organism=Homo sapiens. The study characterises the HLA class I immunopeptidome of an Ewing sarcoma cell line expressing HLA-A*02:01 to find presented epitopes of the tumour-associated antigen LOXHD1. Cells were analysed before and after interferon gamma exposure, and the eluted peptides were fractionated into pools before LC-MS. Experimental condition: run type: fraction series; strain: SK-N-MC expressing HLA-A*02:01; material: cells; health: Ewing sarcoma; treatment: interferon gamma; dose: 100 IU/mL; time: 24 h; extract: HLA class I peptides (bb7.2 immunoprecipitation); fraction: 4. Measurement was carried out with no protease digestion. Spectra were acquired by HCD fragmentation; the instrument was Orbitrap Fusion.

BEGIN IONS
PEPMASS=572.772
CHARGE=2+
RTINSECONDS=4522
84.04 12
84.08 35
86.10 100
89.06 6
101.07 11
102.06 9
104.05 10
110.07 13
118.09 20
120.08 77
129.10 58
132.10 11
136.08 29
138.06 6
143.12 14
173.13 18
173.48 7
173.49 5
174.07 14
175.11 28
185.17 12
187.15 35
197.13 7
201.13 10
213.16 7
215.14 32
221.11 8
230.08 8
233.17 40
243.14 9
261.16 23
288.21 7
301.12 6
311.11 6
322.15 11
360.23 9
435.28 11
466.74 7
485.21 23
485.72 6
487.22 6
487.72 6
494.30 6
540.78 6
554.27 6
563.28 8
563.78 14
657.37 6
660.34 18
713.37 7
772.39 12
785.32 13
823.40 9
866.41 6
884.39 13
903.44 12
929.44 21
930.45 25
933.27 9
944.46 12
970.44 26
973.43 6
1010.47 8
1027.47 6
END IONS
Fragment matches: 84.04 -> immonium Q-17; 86.10 -> immonium L/I; 101.07 -> immonium Q; 104.05 -> immonium M; 118.09 -> y1; 120.08 -> immonium F; 136.08 -> immonium Y; 175.11 -> y2; 185.17 -> int(IV-28); 213.16 -> int(IV); 233.17 -> a2; 261.16 -> b2; 301.12 -> int(DGQ); 311.11 -> int(YM(ox)); 322.15 -> y3; 360.23 -> b3; 485.21 -> y4; 660.34 -> b6; 785.32 -> y7; 823.40 -> b7; 884.39 -> y8; 970.44 -> b8; 1027.47 -> b9
Leading candidate: FIVDGQYM(ox)GV, probability 99%
Modifications: oxidation on M8; Chemical formula: C52H77N11O16S; Theoretical neutral mass: 1143.5270 Da; Explained intensity: 50%; Bond coverage: 6 of 9; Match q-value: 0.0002; Organism: Homo sapiens; Observed mass: 1143.529 Da; Stretches of unproven order: F1-I2, D4-Q6